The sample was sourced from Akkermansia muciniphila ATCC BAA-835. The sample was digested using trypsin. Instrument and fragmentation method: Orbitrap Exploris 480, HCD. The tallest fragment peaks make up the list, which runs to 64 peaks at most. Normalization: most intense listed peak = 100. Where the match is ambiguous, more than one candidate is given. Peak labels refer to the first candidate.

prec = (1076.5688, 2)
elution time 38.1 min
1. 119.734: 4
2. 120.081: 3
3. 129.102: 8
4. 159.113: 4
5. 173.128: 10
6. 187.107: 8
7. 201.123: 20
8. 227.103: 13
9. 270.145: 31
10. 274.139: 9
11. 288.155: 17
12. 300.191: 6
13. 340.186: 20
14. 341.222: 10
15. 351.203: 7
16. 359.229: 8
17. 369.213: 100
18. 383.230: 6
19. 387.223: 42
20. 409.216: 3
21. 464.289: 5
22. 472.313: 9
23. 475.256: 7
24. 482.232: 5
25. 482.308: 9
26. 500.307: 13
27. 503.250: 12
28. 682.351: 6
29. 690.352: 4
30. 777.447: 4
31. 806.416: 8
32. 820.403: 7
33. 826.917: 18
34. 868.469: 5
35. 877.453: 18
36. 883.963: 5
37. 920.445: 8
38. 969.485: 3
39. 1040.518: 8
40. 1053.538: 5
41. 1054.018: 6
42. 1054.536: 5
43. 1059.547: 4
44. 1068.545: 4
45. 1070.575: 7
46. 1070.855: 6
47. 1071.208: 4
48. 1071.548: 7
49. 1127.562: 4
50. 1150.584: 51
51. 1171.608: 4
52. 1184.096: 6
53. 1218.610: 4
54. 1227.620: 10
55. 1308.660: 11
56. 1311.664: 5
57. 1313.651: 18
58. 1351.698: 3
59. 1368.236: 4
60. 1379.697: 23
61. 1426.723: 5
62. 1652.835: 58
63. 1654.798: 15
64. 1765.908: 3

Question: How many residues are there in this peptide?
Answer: 21 residues long.

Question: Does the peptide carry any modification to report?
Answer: None to report.

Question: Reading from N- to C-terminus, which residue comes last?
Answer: A = alanine.

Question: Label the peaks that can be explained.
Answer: [(274.139, "y3 +PSA"), (482.232, "y5 +HA"), (682.351, "y7 +SL"), (1053.538, "y11"), (1150.584, "y12 +P"), (1313.651, "y13 +Y"), (1426.723, "y14 +I"), (1652.835, "y16 +PE"), (826.917, "y16^2"), (1765.908, "y17 +I"), (201.123, "b2 +SI"), (288.155, "b3 +S"), (387.223, "b4 +V"), (500.307, "b5 +I"), (270.145, "b3-H2O"), (369.213, "b4-H2O"), (173.128, "a2"), (359.229, "a4"), (472.313, "a5"), (159.113, "int(SV-CO)"), (187.107, "int(SV)"), (227.103, "int(PE)"), (300.191, "int(ISV)"), (340.186, "int(IPE)"), (409.216, "int(SLHA)"), (503.250, "int(PEIY)"), (1054.536, "y11 iso1")]

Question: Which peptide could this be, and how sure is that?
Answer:
1) SISVIPEIYPGQSVSLHAPSA, almost certain, 99%

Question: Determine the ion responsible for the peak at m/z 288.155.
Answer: m/z 288.155, ion b3, the first 3 residues (SIS), charge 1+.

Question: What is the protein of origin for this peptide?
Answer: Regulatory protein GntR HTH (Amuc_1673, B2UM47), residues 346 to 366.

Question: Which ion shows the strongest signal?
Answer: That's b4-H2O at m/z 369.213, in other words the first 4 residues (SISV), charge 1+ after loss of water.

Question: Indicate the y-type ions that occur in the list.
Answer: y3, y5, y7, y11, y12, y13, y14, y16 and y17.